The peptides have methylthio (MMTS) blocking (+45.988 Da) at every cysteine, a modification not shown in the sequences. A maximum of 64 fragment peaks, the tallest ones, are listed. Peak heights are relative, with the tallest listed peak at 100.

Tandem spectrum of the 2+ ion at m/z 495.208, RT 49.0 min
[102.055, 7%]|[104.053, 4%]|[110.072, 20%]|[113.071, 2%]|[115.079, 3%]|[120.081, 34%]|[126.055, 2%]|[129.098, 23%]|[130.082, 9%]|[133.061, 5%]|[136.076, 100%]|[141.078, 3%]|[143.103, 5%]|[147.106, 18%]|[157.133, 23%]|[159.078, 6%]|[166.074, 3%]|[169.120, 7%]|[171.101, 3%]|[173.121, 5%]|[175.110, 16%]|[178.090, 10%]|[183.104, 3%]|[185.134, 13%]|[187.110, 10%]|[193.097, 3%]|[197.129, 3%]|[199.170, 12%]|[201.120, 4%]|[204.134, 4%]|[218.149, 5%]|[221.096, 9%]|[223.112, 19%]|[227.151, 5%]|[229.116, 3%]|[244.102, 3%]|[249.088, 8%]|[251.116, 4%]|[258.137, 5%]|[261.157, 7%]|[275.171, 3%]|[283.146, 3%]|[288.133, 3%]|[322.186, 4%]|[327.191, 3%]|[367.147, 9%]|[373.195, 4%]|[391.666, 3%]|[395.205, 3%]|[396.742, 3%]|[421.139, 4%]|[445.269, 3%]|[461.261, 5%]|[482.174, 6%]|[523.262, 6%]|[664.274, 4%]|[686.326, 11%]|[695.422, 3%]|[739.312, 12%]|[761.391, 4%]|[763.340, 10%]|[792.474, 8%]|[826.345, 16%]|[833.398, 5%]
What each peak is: 218.149 y2 +AK, 367.147 y3 +C, 482.174 y4 +D, 739.312 y7 +GSL, 826.345 y8 +S, 664.274 y6-H2O, 136.076 immonium Y
Candidate peptides:
1. YSGSLDCAK | very strong
Elemental formula: C40H64N10O15S2 | Share of listed intensity explained: 27% | Species: Gallus gallus | Observed mass: 988.401 Da | Order not shown by the fragments: G3-L5, A8-K9

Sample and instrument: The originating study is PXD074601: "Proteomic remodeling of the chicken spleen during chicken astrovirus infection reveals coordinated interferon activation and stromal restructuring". In terms of species, the sample is from Gallus gallus. The sample was digested using trypsin. Mass spectrometer used: Q Exactive.